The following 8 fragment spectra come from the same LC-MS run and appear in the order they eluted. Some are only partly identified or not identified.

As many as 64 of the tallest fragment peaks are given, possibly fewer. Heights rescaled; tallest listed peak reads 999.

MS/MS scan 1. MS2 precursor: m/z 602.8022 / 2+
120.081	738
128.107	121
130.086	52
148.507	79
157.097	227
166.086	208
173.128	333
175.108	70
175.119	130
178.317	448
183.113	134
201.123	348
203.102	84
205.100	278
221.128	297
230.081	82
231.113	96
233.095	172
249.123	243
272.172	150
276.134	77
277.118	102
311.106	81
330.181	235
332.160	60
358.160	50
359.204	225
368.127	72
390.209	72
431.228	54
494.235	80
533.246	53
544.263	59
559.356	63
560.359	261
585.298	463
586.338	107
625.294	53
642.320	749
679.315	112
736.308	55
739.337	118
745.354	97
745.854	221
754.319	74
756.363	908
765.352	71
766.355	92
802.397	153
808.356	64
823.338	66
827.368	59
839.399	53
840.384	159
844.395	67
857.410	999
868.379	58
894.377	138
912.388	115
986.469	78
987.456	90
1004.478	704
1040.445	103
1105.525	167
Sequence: VTFTNGPESPR, probability 99%
Measured neutral mass: 1203.590 Da
Explained peaks:
120.081	738 = Imm-F
128.107	121 = ?
130.086	52 = ?
148.507	79 = ?
157.097	227 = ?
166.086	208 = ?
173.128	333 = a2
175.108	70 = ?
175.119	130 = y1
178.317	448 = ?
183.113	134 = b2-H2O
201.123	348 = b2
203.102	84 = ?
205.100	278 = ?
221.128	297 = internal TF-CO
230.081	82 = ?
231.113	96 = internal TF-H2O
233.095	172 = ?
249.123	243 = internal TF
272.172	150 = y2
276.134	77 = ?
277.118	102 = ?
311.106	81 = ?
330.181	235 = b3-H2O
332.160	60 = ?
358.160	50 = ?
359.204	225 = y3
368.127	72 = ?
390.209	72 = ?
431.228	54 = b4-H2O
494.235	80 = ?
533.246	53 = ?
544.263	59 = y10-H2O++
559.356	63 = ?
560.359	261 = ?
585.298	463 = y5
586.338	107 = ?
625.294	53 = y6-NH3
642.320	749 = y6
679.315	112 = ?
736.308	55 = ?
739.337	118 = y7-NH3
745.354	97 = ?
745.854	221 = ?
754.319	74 = ?
756.363	908 = y7
765.352	71 = ?
766.355	92 = ?
802.397	153 = ?
808.356	64 = ?
823.338	66 = ?
827.368	59 = ?
839.399	53 = y8-H2O
840.384	159 = y8-NH3
844.395	67 = ?
857.410	999 = y8
868.379	58 = ?
894.377	138 = ?
912.388	115 = ?
986.469	78 = y9-H2O
987.456	90 = y9-NH3
1004.478	704 = y9
1040.445	103 = ?
1105.525	167 = y10

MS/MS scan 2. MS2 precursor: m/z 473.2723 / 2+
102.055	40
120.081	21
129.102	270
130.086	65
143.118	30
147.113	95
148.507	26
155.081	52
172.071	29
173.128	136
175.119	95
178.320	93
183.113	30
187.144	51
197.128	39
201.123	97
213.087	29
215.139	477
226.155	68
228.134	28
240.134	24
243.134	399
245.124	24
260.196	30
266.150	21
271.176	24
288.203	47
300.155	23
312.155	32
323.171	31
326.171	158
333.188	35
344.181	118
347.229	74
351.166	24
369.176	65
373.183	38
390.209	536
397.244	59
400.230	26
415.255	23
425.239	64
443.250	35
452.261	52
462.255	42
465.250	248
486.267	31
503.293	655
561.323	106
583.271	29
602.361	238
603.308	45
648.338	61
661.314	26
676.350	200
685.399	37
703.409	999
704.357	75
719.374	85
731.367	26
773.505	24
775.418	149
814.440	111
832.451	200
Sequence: LETVLGASR, probability 99%
Measured neutral mass: 944.530 Da
Explained peaks:
102.055	40 = Imm-E
120.081	21 = ?
129.102	270 = ?
130.086	65 = ?
143.118	30 = ?
147.113	95 = ?
148.507	26 = ?
155.081	52 = ?
172.071	29 = ?
173.128	136 = internal TV-CO
175.119	95 = y1
178.320	93 = ?
183.113	30 = internal TV-H2O
187.144	51 = ?
197.128	39 = ?
201.123	97 = internal TV
213.087	29 = ?
215.139	477 = a2
226.155	68 = ?
228.134	28 = ?
240.134	24 = ?
243.134	399 = b2
245.124	24 = y2-NH3
260.196	30 = ?
266.150	21 = ?
271.176	24 = ?
288.203	47 = ?
300.155	23 = ?
312.155	32 = ?
323.171	31 = ?
326.171	158 = b3-H2O
333.188	35 = y3
344.181	118 = b3
347.229	74 = ?
351.166	24 = ?
369.176	65 = ?
373.183	38 = y4-NH3
390.209	536 = y4
397.244	59 = ?
400.230	26 = ?
415.255	23 = a4
425.239	64 = b4-H2O
443.250	35 = b4
452.261	52 = ?
462.255	42 = ?
465.250	248 = ?
486.267	31 = y5-NH3
503.293	655 = y5
561.323	106 = ?
583.271	29 = ?
602.361	238 = y6
603.308	45 = ?
648.338	61 = ?
661.314	26 = ?
676.350	200 = ?
685.399	37 = y7-H2O
703.409	999 = y7
704.357	75 = ?
719.374	85 = ?
731.367	26 = ?
773.505	24 = ?
775.418	149 = ?
814.440	111 = y8-H2O
832.451	200 = y8

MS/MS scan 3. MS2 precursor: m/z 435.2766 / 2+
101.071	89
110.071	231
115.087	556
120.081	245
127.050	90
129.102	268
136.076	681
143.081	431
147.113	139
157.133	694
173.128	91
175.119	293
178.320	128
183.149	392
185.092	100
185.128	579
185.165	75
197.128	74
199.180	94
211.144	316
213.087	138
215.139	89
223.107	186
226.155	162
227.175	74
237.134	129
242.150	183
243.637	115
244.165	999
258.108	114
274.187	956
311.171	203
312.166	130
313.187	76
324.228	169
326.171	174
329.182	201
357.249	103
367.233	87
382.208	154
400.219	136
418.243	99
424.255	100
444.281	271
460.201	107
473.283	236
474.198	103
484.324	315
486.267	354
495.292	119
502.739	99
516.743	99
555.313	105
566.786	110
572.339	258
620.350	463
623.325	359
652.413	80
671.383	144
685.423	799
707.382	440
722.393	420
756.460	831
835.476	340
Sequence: IALQSLPK, probability 99%
Measured neutral mass: 868.539 Da
Explained peaks:
101.071	89 = Imm-Q
110.071	231 = ?
115.087	556 = ?
120.081	245 = ?
127.050	90 = ?
129.102	268 = y1-H2O
136.076	681 = ?
143.081	431 = ?
147.113	139 = y1
157.133	694 = a2
173.128	91 = ?
175.119	293 = ?
178.320	128 = ?
183.149	392 = ?
185.092	100 = ?
185.128	579 = b2
185.165	75 = ?
197.128	74 = ?
199.180	94 = ?
211.144	316 = ?
213.087	138 = ?
215.139	89 = ?
223.107	186 = ?
226.155	162 = y2-H2O
227.175	74 = ?
237.134	129 = ?
242.150	183 = ?
243.637	115 = ?
244.165	999 = y2
258.108	114 = ?
274.187	956 = ?
311.171	203 = internal LQS-H2O
312.166	130 = ?
313.187	76 = internal ALQ
324.228	169 = ?
326.171	174 = ?
329.182	201 = internal LQS
357.249	103 = y3
367.233	87 = ?
382.208	154 = ?
400.219	136 = internal ALQS
418.243	99 = ?
424.255	100 = ?
444.281	271 = y4
460.201	107 = ?
473.283	236 = ?
474.198	103 = ?
484.324	315 = ?
486.267	354 = ?
495.292	119 = b5-H2O
502.739	99 = ?
516.743	99 = ?
555.313	105 = y5-NH3
566.786	110 = ?
572.339	258 = y5
620.350	463 = ?
623.325	359 = ?
652.413	80 = ?
671.383	144 = ?
685.423	799 = y6
707.382	440 = ?
722.393	420 = ?
756.460	831 = y7
835.476	340 = ?
Probably mixed in: AADPIIVHPDVR (3+), giving b2 143.081, y1 175.119, b3 258.108, y2 274.187, y4 486.267, y5 623.325, y6 722.393, y7 835.476

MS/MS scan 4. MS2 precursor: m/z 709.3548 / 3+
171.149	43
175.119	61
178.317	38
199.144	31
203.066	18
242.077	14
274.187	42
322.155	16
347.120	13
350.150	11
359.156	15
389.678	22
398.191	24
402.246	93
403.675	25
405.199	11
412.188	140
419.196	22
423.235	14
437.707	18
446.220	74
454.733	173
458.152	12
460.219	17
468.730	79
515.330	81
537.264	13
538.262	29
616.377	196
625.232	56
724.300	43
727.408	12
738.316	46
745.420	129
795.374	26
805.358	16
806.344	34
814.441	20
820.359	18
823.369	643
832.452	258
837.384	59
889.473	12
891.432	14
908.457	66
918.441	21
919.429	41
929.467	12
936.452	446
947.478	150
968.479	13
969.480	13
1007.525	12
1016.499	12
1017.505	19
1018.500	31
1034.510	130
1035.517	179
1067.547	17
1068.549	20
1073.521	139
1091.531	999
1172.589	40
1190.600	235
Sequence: VVSHDGNNLVGSDSETLQVR, probability 50%; else VVSHDGNNLVGSDSETIQVR, probability 50%
These differ only by I and L, which have the same mass.
Measured neutral mass: 2125.043 Da
Explained peaks (best match):
171.149	43 = a2
175.119	61 = y1
178.317	38 = ?
199.144	31 = b2
203.066	18 = internal SD
242.077	14 = ?
274.187	42 = y2
322.155	16 = ?
347.120	13 = internal GSDS
350.150	11 = ?
359.156	15 = internal VGSD
389.678	22 = ?
398.191	24 = ?
402.246	93 = y3
403.675	25 = b8-NH3++
405.199	11 = ?
412.188	140 = b8++
419.196	22 = ?
423.235	14 = b4
437.707	18 = ?
446.220	74 = ?
454.733	173 = ?
458.152	12 = ?
460.219	17 = b9-NH3++
468.730	79 = b9++
515.330	81 = y4
537.264	13 = y10-H2O++
538.262	29 = b5
616.377	196 = y5
625.232	56 = ?
724.300	43 = ?
727.408	12 = y6-H2O
738.316	46 = ?
745.420	129 = y6
795.374	26 = a8
805.358	16 = b8-H2O
806.344	34 = b8-NH3
814.441	20 = y7-H2O
820.359	18 = ?
823.369	643 = b8
832.452	258 = y7
837.384	59 = ?
889.473	12 = ?
891.432	14 = ?
908.457	66 = a9
918.441	21 = b9-H2O
919.429	41 = b9-NH3
929.467	12 = y8-H2O
936.452	446 = b9
947.478	150 = y8
968.479	13 = ?
969.480	13 = ?
1007.525	12 = a10
1016.499	12 = y9-H2O
1017.505	19 = b10-H2O
1018.500	31 = b10-NH3
1034.510	130 = y9
1035.517	179 = b10
1067.547	17 = ?
1068.549	20 = ?
1073.521	139 = y10-H2O
1091.531	999 = y10
1172.589	40 = y11-H2O
1190.600	235 = y11

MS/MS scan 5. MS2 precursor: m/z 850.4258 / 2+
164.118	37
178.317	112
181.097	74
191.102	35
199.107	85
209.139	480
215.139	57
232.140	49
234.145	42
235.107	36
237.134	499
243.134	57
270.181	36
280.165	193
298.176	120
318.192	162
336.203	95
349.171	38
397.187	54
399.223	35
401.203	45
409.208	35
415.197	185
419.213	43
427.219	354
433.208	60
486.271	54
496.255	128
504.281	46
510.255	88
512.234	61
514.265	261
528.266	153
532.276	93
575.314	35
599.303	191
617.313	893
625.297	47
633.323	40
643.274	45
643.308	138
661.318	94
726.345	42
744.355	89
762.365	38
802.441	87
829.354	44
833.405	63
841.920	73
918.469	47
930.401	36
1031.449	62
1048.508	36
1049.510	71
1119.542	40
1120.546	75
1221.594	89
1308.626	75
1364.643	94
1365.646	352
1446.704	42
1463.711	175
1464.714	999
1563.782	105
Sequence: HVVGSTAMDQVLTEGR, probability 90%
Measured neutral mass: 1698.837 Da
Explained peaks:
164.118	37 = ?
178.317	112 = ?
181.097	74 = ?
191.102	35 = ?
199.107	85 = ?
209.139	480 = a2
215.139	57 = ?
232.140	49 = y2
234.145	42 = ?
235.107	36 = ?
237.134	499 = b2
243.134	57 = ?
270.181	36 = ?
280.165	193 = ?
298.176	120 = ?
318.192	162 = b3-H2O
336.203	95 = b3
349.171	38 = ?
397.187	54 = ?
399.223	35 = ?
401.203	45 = internal LTEG
409.208	35 = ?
415.197	185 = ?
419.213	43 = ?
427.219	354 = ?
433.208	60 = ?
486.271	54 = ?
496.255	128 = ?
504.281	46 = ?
510.255	88 = ?
512.234	61 = ?
514.265	261 = ?
528.266	153 = ?
532.276	93 = ?
575.314	35 = y5
599.303	191 = ?
617.313	893 = ?
625.297	47 = ?
633.323	40 = ?
643.274	45 = ?
643.308	138 = ?
661.318	94 = ?
726.345	42 = b14-NH3++
744.355	89 = ?
762.365	38 = ?
802.441	87 = y7
829.354	44 = ?
833.405	63 = ?
841.920	73 = ?
918.469	47 = ?
930.401	36 = ?
1031.449	62 = ?
1048.508	36 = y9
1049.510	71 = ?
1119.542	40 = y10
1120.546	75 = ?
1221.594	89 = b12-NH3
1308.626	75 = ?
1364.643	94 = y13
1365.646	352 = ?
1446.704	42 = ?
1463.711	175 = y14
1464.714	999 = ?
1563.782	105 = ?
Probably mixed in: IEENGQTTWMYDSK (2+), giving y2 234.145, b2 243.134, y3 349.171, y4 512.234, y5 643.274, y6 829.354, y7 930.401, y8 1031.449

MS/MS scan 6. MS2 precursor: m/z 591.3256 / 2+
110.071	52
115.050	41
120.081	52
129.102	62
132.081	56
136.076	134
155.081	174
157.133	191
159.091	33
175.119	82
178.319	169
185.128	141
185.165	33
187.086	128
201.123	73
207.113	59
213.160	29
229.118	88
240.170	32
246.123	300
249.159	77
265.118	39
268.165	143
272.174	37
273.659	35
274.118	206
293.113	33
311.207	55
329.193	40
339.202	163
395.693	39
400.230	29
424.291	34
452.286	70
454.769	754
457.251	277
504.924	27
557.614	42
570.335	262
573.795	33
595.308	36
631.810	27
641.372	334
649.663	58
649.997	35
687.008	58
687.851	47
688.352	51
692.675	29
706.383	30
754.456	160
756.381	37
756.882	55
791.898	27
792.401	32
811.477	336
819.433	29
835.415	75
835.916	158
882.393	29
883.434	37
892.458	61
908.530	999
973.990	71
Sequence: SWPGLALGAGPR, probability 50%; else SWPGLAIGAGPR, probability 50%
These differ only by I and L, which have the same mass.
Measured neutral mass: 1180.637 Da
Explained peaks (best match):
110.071	52 = ?
115.050	41 = ?
120.081	52 = ?
129.102	62 = ?
132.081	56 = ?
136.076	134 = ?
155.081	174 = internal PG
157.133	191 = internal LA-CO
159.091	33 = Imm-W
175.119	82 = y1
178.319	169 = ?
185.128	141 = internal LA
185.165	33 = ?
187.086	128 = ?
201.123	73 = ?
207.113	59 = ?
213.160	29 = ?
229.118	88 = ?
240.170	32 = ?
246.123	300 = a2
249.159	77 = ?
265.118	39 = ?
268.165	143 = internal PGL
272.174	37 = y2
273.659	35 = ?
274.118	206 = b2
293.113	33 = ?
311.207	55 = ?
329.193	40 = y3
339.202	163 = internal PGLA
395.693	39 = ?
400.230	29 = y4
424.291	34 = ?
452.286	70 = internal PGLAL
454.769	754 = y10++
457.251	277 = y5
504.924	27 = ?
557.614	42 = ?
570.335	262 = y6
573.795	33 = ?
595.308	36 = ?
631.810	27 = ?
641.372	334 = y7
649.663	58 = ?
649.997	35 = ?
687.008	58 = ?
687.851	47 = ?
688.352	51 = ?
692.675	29 = ?
706.383	30 = ?
754.456	160 = y8
756.381	37 = ?
756.882	55 = ?
791.898	27 = ?
792.401	32 = ?
811.477	336 = y9
819.433	29 = ?
835.415	75 = ?
835.916	158 = ?
882.393	29 = ?
883.434	37 = ?
892.458	61 = b10-H2O
908.530	999 = y10
973.990	71 = ?

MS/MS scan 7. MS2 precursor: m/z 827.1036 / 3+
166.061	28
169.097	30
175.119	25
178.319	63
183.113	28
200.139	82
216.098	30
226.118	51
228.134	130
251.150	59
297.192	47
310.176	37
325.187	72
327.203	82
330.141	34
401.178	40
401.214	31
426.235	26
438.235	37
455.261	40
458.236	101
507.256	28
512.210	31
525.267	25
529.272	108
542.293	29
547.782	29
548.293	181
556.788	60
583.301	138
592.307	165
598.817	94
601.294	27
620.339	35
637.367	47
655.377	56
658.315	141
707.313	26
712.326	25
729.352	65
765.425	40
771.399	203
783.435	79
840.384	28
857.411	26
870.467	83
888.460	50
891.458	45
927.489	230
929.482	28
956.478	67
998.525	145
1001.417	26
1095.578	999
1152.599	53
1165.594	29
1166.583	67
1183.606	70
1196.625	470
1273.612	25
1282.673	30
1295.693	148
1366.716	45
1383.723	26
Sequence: QVVQSLQSQNAVTPAGVIEAGPER selected as M+1, probability 90%
Measured neutral mass: 2478.289 Da (M+1 peak)
Explained peaks:
166.061	28 = ?
169.097	30 = internal PA
175.119	25 = y1
178.319	63 = ?
183.113	28 = ?
200.139	82 = a2
216.098	30 = internal QS
226.118	51 = internal PAG
228.134	130 = b2
251.150	59 = ?
297.192	47 = ?
310.176	37 = b3-NH3
325.187	72 = internal PAGV
327.203	82 = b3
330.141	34 = internal SQN
401.178	40 = internal SQNA
401.214	31 = y3
426.235	26 = ?
438.235	37 = b4-NH3
455.261	40 = b4
458.236	101 = y4
507.256	28 = ?
512.210	31 = ?
525.267	25 = b5-NH3
529.272	108 = y5
542.293	29 = b5
547.782	29 = ?
548.293	181 = y11++
556.788	60 = ?
583.301	138 = ?
592.307	165 = ?
598.817	94 = y12++
601.294	27 = ?
620.339	35 = ?
637.367	47 = b6-H2O
655.377	56 = b6
658.315	141 = y6
707.313	26 = ?
712.326	25 = ?
729.352	65 = ?
765.425	40 = b7-H2O
771.399	203 = y7
783.435	79 = b7
840.384	28 = ?
857.411	26 = ?
870.467	83 = b8
888.460	50 = ?
891.458	45 = ?
927.489	230 = y9
929.482	28 = ?
956.478	67 = ?
998.525	145 = b9
1001.417	26 = ?
1095.578	999 = y11
1152.599	53 = ?
1165.594	29 = b11-H2O
1166.583	67 = b11-NH3
1183.606	70 = b11
1196.625	470 = y12
1273.612	25 = ?
1282.673	30 = b12
1295.693	148 = y13
1366.716	45 = ?
1383.723	26 = b13

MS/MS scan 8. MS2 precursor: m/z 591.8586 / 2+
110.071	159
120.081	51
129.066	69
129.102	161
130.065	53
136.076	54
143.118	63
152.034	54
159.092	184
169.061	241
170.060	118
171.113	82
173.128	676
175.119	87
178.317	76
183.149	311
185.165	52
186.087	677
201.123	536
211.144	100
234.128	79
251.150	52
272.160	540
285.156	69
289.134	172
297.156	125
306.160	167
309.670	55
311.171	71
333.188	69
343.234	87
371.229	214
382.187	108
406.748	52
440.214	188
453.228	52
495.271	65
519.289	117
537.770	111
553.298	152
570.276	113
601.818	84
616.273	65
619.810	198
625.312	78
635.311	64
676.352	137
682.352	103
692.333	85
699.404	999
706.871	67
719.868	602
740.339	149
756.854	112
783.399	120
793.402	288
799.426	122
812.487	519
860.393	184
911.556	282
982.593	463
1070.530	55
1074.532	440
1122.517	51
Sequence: SLAVLPNVEIK, probability 90%
Measured neutral mass: 1181.703 Da
Explained peaks:
110.071	159 = ?
120.081	51 = ?
129.066	69 = ?
129.102	161 = y1-H2O
130.065	53 = ?
136.076	54 = ?
143.118	63 = ?
152.034	54 = ?
159.092	184 = ?
169.061	241 = ?
170.060	118 = ?
171.113	82 = ?
173.128	676 = a2
175.119	87 = ?
178.317	76 = ?
183.149	311 = ?
185.165	52 = ?
186.087	677 = ?
201.123	536 = b2
211.144	100 = ?
234.128	79 = ?
251.150	52 = ?
272.160	540 = b3
285.156	69 = ?
289.134	172 = ?
297.156	125 = ?
306.160	167 = ?
309.670	55 = ?
311.171	71 = internal PNV
333.188	69 = ?
343.234	87 = a4
371.229	214 = b4
382.187	108 = ?
406.748	52 = y7++
440.214	188 = internal PNVE
453.228	52 = ?
495.271	65 = ?
519.289	117 = ?
537.770	111 = ?
553.298	152 = internal PNVEI
570.276	113 = ?
601.818	84 = ?
616.273	65 = ?
619.810	198 = ?
625.312	78 = ?
635.311	64 = ?
676.352	137 = ?
682.352	103 = ?
692.333	85 = ?
699.404	999 = y6
706.871	67 = ?
719.868	602 = ?
740.339	149 = ?
756.854	112 = ?
783.399	120 = ?
793.402	288 = ?
799.426	122 = ?
812.487	519 = y7
860.393	184 = ?
911.556	282 = y8
982.593	463 = y9
1070.530	55 = ?
1074.532	440 = ?
1122.517	51 = ?

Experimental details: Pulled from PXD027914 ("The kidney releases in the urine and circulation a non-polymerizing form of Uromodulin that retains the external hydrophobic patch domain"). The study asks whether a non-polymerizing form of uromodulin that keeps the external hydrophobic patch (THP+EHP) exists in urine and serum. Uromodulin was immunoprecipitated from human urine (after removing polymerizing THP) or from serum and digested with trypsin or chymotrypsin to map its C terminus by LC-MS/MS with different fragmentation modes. The digest was prepared with trypsin. Tandem mass spectra were obtained by HCD.